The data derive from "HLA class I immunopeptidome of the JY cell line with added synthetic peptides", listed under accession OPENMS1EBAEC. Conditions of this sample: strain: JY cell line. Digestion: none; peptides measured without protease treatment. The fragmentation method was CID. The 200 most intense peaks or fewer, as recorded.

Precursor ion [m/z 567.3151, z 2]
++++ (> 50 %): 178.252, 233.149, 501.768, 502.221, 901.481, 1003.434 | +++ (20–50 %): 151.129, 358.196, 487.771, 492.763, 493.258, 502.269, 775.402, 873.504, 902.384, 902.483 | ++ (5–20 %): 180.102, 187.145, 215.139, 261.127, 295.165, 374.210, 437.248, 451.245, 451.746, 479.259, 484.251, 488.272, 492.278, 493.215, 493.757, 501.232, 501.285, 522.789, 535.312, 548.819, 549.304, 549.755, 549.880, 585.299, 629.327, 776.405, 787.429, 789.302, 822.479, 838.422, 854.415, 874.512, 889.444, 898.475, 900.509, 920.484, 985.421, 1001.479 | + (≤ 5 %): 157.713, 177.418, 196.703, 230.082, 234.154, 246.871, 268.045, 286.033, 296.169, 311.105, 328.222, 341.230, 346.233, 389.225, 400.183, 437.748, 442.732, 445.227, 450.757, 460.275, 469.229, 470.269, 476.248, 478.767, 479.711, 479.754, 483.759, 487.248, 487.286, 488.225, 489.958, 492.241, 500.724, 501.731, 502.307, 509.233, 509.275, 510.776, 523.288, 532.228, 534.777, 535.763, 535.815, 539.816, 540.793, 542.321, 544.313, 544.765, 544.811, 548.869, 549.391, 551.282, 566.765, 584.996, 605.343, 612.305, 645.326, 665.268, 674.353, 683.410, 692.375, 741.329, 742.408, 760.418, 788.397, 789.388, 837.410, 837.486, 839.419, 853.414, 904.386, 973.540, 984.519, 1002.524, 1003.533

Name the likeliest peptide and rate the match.
IM(ox)LKGDNITL
Confidence: 0.99

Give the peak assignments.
[(215.139, "y2-H2O"), (233.149, "y2"), (234.154, "y2 M+1"), (261.127, "b2"), (328.222, "y3-H2O"), (346.233, "y3"), (374.210, "b3"), (400.183, "int GDNI"), (442.732, "b8-NH3++"), (451.245, "b8++"), (451.746, "b8++ M+1"), (460.275, "y4"), (492.763, "b9-H2O++"), (493.258, "b9-NH3++"), (493.757, "b9-NH3++ M+1"), (501.768, "b9++"), (502.269, "b9++ M+1"), (502.307, "b4"), (510.776, "y9++"), (535.312, "precursor-CH4SO++"), (535.815, "precursor-CH4SO++ M+1"), (674.353, "b6"), (742.408, "y7-H2O"), (760.418, "y7"), (788.397, "b7"), (837.486, "b8-CH4SO"), (873.504, "y8"), (874.512, "y8 M+1"), (901.481, "b8"), (902.483, "b8 M+1"), (984.519, "b9-H2O"), (1002.524, "b9"), (1003.533, "b9 M+1")]